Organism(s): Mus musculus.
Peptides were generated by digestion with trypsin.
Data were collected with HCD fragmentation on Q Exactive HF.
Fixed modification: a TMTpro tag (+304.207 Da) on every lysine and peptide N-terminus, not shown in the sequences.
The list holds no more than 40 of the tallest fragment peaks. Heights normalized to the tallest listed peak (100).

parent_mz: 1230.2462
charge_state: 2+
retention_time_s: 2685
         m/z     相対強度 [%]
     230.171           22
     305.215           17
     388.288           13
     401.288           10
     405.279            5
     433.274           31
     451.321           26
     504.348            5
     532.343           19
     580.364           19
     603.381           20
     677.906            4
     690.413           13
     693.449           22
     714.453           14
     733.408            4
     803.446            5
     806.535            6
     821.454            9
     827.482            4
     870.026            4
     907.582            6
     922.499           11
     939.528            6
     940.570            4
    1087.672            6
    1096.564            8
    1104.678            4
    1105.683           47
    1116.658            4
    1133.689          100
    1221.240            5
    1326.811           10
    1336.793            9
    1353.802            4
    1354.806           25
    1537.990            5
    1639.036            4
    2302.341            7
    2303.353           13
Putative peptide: QVASMTKPTTIIEK
Certainty: 99%
Calculated monoisotopic mass: 2458.4651 Da; Precursor mass error: +5.2 ppm; Intensity explained: 61%; Cleavages seen: 12 of 13; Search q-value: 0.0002; Taxon: Mus musculus
Annotated peaks: whole tag at 305.215, a1+ at 405.279, b1+ at 433.274, y1+ at 451.321, a2+ at 504.348, b2+ at 532.343, y2+ at 580.364, b3+ at 603.381, b7++ at 677.906, b4+ at 690.413, y3+ at 693.449, b5-H2O+ at 803.446, y4+ at 806.535, b5+ at 821.454, b10++ at 827.482, y5+ at 907.582, b6+ at 922.499, b12++ at 940.570, y7-H2O+ at 1087.672, y7+ at 1105.683, parent-H2O++ at 1221.240, a7+ at 1326.811, b7-H2O+ at 1336.793, b7+ at 1354.806, y8+ at 1537.990, y9+ at 1639.036